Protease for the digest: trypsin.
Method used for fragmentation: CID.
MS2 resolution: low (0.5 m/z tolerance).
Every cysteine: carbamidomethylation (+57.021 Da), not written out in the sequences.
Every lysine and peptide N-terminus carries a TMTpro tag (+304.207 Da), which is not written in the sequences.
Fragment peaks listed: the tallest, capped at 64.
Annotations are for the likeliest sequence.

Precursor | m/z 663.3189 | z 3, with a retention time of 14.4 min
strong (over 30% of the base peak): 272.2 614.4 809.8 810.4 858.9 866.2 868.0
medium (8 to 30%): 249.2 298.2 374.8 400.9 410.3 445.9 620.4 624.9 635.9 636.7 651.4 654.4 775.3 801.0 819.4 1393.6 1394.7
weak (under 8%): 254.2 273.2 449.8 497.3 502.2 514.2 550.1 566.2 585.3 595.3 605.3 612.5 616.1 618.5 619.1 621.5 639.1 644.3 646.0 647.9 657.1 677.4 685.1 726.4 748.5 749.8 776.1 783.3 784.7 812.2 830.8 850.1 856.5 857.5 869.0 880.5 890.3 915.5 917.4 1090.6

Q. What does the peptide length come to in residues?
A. Its length is 16 residues.

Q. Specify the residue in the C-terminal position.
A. R, that is, arginine.

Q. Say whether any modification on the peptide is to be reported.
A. Yes. Modification entry: phosphorylation on S14.

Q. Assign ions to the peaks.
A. 249.2 y4-98^2, 254.2 y2-18, 272.2 y2, 298.2 y4^2, 374.8 b5^2, 400.9 y7-98^2, 410.3 b6^2, 445.9 b7^2, 449.8 y7^2, 497.3 y4-98, 514.2 y8^2, 550.1 y9^2, 585.3 y10^2, 595.3 y4, 620.4 b3, 621.5 b3 M+1, 635.9 y13-98^2, 677.4 b4, 685.1 y13^2, 748.5 b5, 749.8 y15-98^2, 775.3 b13^2, 809.8 b14-98^2, 819.4 b6, 858.9 b14^2, 880.5 y7-18, 890.3 b7, 1090.6 b9, 1393.6 b12, 1394.7 b12 M+1

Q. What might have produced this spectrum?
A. SLDGAAAAESTDRS[Phospho]PR (prob. 0.99)

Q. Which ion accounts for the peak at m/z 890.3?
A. m/z: 890.3 | Ion: b7 | Description: the first 7 residues (SLDGAAA), charge 1+

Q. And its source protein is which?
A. Protein 4.1 (Epb41, P48193), residues 543 to 558.

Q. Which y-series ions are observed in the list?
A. y2, y4, y7, y8, y9, y10 and y13.